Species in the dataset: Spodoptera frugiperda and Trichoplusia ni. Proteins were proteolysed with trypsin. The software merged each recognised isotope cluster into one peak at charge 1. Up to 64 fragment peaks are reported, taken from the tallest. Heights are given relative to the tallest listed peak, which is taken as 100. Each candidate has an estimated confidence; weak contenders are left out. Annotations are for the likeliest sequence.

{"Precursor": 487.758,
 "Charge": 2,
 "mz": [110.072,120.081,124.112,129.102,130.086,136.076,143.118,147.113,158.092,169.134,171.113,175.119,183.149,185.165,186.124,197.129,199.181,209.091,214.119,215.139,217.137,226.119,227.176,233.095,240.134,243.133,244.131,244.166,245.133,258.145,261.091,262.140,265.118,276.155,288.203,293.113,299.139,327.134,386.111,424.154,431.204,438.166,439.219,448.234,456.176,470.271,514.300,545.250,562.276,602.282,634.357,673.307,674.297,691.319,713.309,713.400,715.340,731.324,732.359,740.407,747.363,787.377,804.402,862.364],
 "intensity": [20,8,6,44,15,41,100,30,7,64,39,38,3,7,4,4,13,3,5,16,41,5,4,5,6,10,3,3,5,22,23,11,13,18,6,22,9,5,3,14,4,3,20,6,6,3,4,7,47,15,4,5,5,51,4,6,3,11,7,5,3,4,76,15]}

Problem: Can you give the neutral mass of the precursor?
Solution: Using (m/z − 1.00728) × 2, the mass is 973.501 Da.

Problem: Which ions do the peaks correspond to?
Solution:
- y1, 175.12
- y2, 288.20
- y3, 448.23
- y4, 562.28
- y5, 691.32
- y6, 804.40
- b2, 171.11
- y1-NH3, 158.09
- y3-NH3, 431.20
- y4-NH3, 545.25
- y5-H2O, 673.31
- y5-NH3, 674.30
- y6-NH3, 787.38
- a2, 143.12

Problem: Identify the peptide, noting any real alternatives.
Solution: AVLENC[+57.0215]LR
ID confidence: secure, 99%
Also possible: none

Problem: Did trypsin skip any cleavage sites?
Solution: Zero.

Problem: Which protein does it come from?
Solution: Ubiquitin fusion degradation protein 1 homolog (LOC118274888, A0A2H1V4U7, Spodoptera frugiperda), residues 136 to 143; it is shared, with other genes numbering 2.

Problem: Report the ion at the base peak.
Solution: What appears at m/z 143.118 is a2, namely the first 2 residues (AV), charge 1+, minus CO.